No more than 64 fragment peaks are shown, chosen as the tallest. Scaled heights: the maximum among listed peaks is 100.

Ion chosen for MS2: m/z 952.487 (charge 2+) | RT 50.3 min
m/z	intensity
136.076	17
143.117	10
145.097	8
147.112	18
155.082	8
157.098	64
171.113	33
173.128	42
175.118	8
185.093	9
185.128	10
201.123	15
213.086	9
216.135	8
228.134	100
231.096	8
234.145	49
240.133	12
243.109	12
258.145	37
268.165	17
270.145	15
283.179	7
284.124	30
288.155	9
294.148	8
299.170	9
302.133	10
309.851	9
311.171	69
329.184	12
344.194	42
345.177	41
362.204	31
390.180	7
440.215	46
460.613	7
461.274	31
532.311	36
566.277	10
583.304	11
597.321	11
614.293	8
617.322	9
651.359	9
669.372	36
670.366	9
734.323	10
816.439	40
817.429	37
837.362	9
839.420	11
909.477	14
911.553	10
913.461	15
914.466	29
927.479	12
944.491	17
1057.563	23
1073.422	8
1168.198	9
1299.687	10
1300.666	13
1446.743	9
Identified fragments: y1 +K = 147.112, y2 +S = 234.145, y3 +Q = 362.204, y4 +V = 461.274, y5 +A = 532.311, y6 +H = 669.372, y7 +F = 816.439, y8 +Q = 944.491, y9 +L = 1057.563, y11 +NQ = 1299.687, y12 +F = 1446.743, b1 +[Carbamyl]-I = 157.098, b2 +A = 228.134, b3 +T = 329.184, y2-H2O = 216.135, y3-H2O = 344.194, y3-NH3 = 345.177, y6-H2O = 651.359, y8-NH3 = 927.479, b3-H2O = 311.171, b4-H2O = 440.215, int. AV-CO = 143.117, int. AV = 171.113, int. TE-H2O = 213.086, int. TE = 231.096, int. NQ = 243.109, int. ATE-H2O = 284.124, int. AVQ = 299.170, int. ATE = 302.133, int. FNQ = 390.180
Best candidate: [Carbamyl]-IATEFNQLQFHAVQSK
How sure: very high, 99%
Calculated mass: 1902.9588 Da; Matched intensity: 64%; Bond coverage: 14 of 15; From protein: Conserved oligomeric Golgi complex subunit 2 (COG2, Q14746); Organism: Homo sapiens; Neutral mass: 1902.959 Da

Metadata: The sample derives from Homo sapiens. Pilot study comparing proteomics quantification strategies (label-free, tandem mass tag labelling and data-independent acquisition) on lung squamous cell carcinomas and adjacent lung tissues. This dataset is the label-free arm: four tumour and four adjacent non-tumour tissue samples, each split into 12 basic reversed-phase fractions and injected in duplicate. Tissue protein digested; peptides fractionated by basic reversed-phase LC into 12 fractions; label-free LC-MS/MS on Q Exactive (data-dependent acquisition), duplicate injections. Conditions of this sample: material: lung tissue; clinical group: lung squamous cell carcinoma tumor; method: label-free LC-MS/MS, Q Exactive, basic reversed-phase fractionation; fraction: bRPLC fraction 04. The peptides come from proteins digested with trypsin. The fragments were produced by HCD.